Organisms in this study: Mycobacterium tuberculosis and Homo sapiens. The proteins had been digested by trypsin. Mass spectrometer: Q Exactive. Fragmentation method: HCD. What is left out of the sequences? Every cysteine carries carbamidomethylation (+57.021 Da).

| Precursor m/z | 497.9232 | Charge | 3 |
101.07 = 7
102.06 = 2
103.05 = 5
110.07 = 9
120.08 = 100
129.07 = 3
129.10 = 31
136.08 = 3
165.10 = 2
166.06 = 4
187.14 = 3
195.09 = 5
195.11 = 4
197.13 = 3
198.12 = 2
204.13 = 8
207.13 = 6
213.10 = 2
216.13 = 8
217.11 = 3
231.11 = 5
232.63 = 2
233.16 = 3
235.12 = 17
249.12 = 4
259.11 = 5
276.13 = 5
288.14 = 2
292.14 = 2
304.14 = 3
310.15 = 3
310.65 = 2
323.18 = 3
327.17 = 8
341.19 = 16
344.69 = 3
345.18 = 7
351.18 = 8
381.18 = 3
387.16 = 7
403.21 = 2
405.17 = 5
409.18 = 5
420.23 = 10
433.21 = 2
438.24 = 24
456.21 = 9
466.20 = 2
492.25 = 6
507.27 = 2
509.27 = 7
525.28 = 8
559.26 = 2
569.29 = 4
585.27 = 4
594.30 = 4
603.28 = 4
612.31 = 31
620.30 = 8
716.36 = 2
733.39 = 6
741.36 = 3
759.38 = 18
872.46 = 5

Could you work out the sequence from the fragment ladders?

The precursor sits at m/z 497.9232 with charge 3+, so the neutral mass is 1490.748 Da.

y series, read from the C-terminus, beginning at water plus a proton (19.018):
y2 204.13: +185.11 = possibly G + K
y3 341.19: +137.06 = H
y4 438.24: +97.05 = P
y5 525.28: +87.04 = S
y6 612.31: +87.03 = S
y7 759.38: +147.07 = F
y8 872.46: +113.08 = L/I
Whole peptide (MH+) minus the last y ion: 619.30 = an unread stretch

b series from the N-terminal end, starting value H+ (1.007):
b2 216.13: +215.12 = possibly K + S
b3 345.18: +129.05 = E
b4 492.25: +147.07 = F
b5 620.30: +128.05 = Q
b6 733.39: +113.09 = L/I

Result: <215.12>EFQLFSSPH<185.11>, incomplete where a mass is shown. L = Leu or Ile.

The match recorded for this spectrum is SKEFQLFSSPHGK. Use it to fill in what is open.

- SK: calculated 215.127, observed 215.12
- GK: calculated 185.116, observed 185.11
Whole peptide: calculated 1490.752 Da, measured 1490.748.

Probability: 99%
Identified fragments:
- imm(F), 120.08
- y1-H2O, 129.10
- y6, 612.31
- y4, 438.24
- y7, 759.38
- internal-PH, 235.12
- y3, 341.19
- y4-H2O, 420.23
- imm(H), 110.07
- b2, 216.13
- y2, 204.13
- y5, 525.28
- b5, 620.30
- b3-H2O, 327.17
- imm(Q), 101.07
- internal-EFQ-H2O, 387.16
- b3, 345.18
- b6, 733.39
- b4, 492.25
- internal-FQ, 276.13
- internal-SSPH, 409.18
- y8, 872.46
- internal-HG, 195.09
- internal-EFQ, 405.17
- b5-NH3, 603.28
- y6-H2O, 594.30
- y3-H2O, 323.18
- y7-H2O, 741.36
- internal-PHG, 292.14
- y5-H2O, 507.27
- b2-H2O, 198.12
- b6-NH3, 716.36
- b5 2+, 310.65
- imm(E), 102.06